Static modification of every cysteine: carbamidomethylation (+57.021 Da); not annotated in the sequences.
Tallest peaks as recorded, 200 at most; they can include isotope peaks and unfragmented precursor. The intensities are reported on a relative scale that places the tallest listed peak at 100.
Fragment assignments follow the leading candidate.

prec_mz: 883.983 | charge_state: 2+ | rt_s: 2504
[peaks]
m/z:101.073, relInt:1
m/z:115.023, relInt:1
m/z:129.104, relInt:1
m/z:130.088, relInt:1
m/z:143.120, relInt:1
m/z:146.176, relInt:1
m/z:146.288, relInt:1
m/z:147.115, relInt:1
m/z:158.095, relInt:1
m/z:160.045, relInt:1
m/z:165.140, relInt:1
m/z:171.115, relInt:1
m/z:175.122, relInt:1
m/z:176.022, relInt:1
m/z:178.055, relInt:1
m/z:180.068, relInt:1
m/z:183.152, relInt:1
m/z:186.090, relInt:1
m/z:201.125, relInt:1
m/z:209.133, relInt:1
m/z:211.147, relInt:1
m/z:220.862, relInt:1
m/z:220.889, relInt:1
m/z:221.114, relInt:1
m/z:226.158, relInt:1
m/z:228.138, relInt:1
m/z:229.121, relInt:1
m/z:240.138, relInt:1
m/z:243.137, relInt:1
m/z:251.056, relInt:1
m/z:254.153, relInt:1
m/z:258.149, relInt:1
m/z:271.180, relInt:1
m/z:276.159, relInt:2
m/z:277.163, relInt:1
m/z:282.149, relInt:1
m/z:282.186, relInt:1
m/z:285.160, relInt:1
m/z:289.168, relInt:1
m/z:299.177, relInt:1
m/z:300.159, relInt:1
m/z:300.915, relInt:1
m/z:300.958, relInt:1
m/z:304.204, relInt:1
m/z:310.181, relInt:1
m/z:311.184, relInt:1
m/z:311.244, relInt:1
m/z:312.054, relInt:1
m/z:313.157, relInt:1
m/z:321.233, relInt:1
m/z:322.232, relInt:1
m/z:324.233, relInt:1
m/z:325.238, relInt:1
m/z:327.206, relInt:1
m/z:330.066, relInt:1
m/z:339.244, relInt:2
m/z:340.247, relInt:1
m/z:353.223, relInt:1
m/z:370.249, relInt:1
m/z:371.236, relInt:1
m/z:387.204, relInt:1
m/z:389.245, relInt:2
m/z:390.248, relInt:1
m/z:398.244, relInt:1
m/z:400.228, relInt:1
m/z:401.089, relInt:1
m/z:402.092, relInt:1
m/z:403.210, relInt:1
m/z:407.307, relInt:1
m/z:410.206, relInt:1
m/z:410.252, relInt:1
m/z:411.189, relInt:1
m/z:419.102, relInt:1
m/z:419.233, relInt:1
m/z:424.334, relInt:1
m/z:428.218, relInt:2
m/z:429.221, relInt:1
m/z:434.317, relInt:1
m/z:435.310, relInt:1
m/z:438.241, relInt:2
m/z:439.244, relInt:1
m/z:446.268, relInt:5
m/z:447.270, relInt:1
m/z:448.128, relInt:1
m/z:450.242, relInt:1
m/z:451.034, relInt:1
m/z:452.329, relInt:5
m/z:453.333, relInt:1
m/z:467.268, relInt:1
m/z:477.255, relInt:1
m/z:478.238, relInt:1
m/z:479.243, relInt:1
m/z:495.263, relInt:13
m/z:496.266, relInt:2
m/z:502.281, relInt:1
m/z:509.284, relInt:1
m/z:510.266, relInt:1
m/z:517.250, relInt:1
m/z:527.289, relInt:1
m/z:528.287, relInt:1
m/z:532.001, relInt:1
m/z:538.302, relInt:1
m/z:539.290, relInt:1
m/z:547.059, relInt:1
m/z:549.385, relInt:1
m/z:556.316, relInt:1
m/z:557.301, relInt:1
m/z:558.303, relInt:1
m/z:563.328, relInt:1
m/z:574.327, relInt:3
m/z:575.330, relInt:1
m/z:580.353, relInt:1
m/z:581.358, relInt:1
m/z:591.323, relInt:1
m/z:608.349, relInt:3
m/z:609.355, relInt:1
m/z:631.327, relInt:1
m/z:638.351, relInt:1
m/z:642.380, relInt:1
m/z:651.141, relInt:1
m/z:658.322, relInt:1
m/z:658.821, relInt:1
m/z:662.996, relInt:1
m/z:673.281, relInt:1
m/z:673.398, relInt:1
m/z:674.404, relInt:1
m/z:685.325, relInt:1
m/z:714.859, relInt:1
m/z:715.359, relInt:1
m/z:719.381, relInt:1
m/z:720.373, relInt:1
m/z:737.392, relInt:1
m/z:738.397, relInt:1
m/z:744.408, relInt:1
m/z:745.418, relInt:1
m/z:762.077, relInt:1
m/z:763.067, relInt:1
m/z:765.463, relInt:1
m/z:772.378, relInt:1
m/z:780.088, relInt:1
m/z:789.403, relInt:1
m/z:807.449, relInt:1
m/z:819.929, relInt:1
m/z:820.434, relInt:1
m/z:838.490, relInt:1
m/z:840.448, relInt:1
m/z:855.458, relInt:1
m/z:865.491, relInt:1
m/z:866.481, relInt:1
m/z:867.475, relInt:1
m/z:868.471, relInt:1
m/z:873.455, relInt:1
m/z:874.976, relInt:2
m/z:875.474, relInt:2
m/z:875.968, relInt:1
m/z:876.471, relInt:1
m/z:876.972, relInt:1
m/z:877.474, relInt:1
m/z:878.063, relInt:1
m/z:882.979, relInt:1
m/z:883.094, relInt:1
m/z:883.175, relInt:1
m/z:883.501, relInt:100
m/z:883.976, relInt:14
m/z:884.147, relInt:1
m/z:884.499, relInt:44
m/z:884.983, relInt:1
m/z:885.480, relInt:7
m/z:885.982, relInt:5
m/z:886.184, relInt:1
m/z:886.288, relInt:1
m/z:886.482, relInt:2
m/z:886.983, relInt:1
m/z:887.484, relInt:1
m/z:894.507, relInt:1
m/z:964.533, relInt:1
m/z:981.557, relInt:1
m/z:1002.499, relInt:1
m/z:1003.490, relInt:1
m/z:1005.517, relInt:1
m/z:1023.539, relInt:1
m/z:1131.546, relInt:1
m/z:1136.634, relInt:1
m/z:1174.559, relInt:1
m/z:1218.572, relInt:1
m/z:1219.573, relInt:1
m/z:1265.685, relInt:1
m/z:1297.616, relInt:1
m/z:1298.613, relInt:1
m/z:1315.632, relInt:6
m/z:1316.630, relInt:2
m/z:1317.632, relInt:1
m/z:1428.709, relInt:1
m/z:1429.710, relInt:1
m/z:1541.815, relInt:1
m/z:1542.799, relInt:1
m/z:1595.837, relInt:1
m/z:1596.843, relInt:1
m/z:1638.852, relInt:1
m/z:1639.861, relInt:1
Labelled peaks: 158.095 -> y(1)-NH3 | 175.122 -> y(1) | 209.133 -> b(2)-NH3 | 226.158 -> b(2) | 289.168 -> y(2) | 311.244 -> a(3) | 321.233 -> b(3)-H2O | 324.233 -> internal PIL | 325.238 -> internal PIL isotope | 339.244 -> b(3) | 340.247 -> b(3) isotope | 403.210 -> y(3) | 424.334 -> a(4) | 434.317 -> b(4)-H2O | 452.329 -> b(4) | 453.333 -> b(4) isotope | 502.281 -> y(4) | 549.385 -> b(5) | 631.327 -> y(5) | 658.322 -> y(11)^2+ | 658.821 -> y(11)^2+ isotope | 714.859 -> y(12)^2+ | 715.359 -> y(12)^2+ isotope | 744.408 -> y(6) | 745.418 -> y(6) isotope | 765.463 -> b(7) | 819.929 -> y(14)^2+ | 820.434 -> y(14)^2+ isotope | 873.455 -> y(7) | 874.976 -> precursor-H2O^2+ | 875.474 -> precursor-H2O^2+ isotope | 883.976 -> precursor^2+ | 894.507 -> b(8) | 1002.499 -> y(8) | 1023.539 -> b(9) | 1131.546 -> y(9) | 1136.634 -> b(10) | 1218.572 -> y(10) | 1219.573 -> y(10) isotope | 1265.685 -> b(11) | 1297.616 -> y(11)-H2O | 1298.613 -> y(11)-NH3 | 1315.632 -> y(11) | 1316.630 -> y(11) isotope | 1317.632 -> y(11) 2nd isotope | 1428.709 -> y(12) | 1429.710 -> y(12) isotope | 1541.815 -> y(13) | 1638.852 -> y(14) | 1639.861 -> y(14) isotope
Candidates, best first:
1) KPILPSEEELEVNNR 99%
Formula: C76H127N21O27
Calculated mass: 1765.9210 Da
Share of listed intensity explained: 17%
Cleavages seen: 14 of 14
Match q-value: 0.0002
Protein match: Ribosomal RNA small subunit methyltransferase H (rsmH, A0A1D2KU25)
Protein positions: 284-298
Organism: Brochothrix thermosphacta
Order taken from the database: none

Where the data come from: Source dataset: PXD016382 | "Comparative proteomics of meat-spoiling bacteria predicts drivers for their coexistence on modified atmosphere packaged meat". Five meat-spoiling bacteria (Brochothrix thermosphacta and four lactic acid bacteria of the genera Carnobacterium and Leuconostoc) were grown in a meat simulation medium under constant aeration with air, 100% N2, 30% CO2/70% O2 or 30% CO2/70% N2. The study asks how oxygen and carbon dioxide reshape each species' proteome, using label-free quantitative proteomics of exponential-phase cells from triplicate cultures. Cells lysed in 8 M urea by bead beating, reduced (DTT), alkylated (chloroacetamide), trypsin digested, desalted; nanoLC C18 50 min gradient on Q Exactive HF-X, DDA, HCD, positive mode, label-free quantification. Conditions of this sample: material: bacterial cells; medium: meat simulation medium; time: exponential growth phase. Peptides were generated by digestion with trypsin. Run on Q Exactive HF-X, fragmented with HCD.